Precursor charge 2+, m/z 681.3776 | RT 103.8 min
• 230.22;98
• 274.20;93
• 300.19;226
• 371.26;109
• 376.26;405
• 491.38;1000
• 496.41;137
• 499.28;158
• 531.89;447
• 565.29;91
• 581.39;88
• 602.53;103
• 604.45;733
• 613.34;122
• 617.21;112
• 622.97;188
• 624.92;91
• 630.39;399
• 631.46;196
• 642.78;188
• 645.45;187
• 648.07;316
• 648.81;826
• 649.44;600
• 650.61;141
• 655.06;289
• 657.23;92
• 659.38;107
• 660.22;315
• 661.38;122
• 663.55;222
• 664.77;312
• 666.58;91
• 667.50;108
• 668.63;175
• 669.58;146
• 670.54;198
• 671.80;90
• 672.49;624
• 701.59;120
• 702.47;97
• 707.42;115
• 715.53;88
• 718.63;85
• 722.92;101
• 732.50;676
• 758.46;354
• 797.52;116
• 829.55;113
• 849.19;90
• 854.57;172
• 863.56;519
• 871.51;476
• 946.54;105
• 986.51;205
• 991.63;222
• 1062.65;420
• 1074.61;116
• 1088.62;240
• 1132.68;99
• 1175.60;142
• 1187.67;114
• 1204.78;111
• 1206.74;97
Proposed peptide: LWAQMQIDK(tmt) (almost certain, 99%)
Chemical formula: C59[13C]4H101N14[15N]O16S | Precursor mass error: +2.2 ppm | Matched intensity: 51% | Bond coverage: 8 of 8 | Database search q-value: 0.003 | From protein: Ran-binding protein 3 (RANBP3, Q9H6Z4) | Species: Homo sapiens | Residues whose order the peaks leave open: none
Fragment ions: 300.19 b2; 371.26 b3; 376.26 y1; 491.38 y2; 496.41 y6^2; 499.28 b4; 531.89 y7^2; 604.45 y3; 613.34 b5-NH3; 624.92 y8^2; 630.39 b5; 631.46 b5 M+1; 672.49 precursor-H2O^2; 732.50 y4; 758.46 b6; 854.57 b7-NH3; 863.56 y5; 871.51 b7; 986.51 b8; 991.63 y6; 1062.65 y7

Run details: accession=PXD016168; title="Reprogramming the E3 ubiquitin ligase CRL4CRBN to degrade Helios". Organism: Homo sapiens. Protease for the digest: trypsin. Instrument: Orbitrap Fusion Lumos, CID. MS2 resolution: low (0.5 m/z tolerance).